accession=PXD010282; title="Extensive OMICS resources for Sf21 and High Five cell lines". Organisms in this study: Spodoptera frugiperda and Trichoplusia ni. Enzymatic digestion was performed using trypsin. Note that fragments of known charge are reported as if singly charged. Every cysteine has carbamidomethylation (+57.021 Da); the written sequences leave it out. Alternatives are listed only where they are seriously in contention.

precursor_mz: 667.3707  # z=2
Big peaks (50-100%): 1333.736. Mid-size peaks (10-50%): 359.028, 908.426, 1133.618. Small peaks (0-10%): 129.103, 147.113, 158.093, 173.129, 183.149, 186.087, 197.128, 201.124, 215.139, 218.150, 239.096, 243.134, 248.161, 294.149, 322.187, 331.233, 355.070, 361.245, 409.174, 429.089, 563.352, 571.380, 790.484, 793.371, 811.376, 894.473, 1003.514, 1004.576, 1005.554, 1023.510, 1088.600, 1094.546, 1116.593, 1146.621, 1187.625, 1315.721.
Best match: SLEDVVQPIIAK plus a sodium ion in place of a proton (+21.982 Da), site not determined - fairly confident
Measured neutral mass: 1332.727 Da
Ions assigned:
147.113  y1
218.150  y2
331.233  y3
1004.576  y9
1133.618  y10
201.124  b2
793.371  b7
1003.514  b9
1116.593  b10
1187.625  b11
129.103  y1-H2O
173.129  a2
1088.600  a10
1333.736  p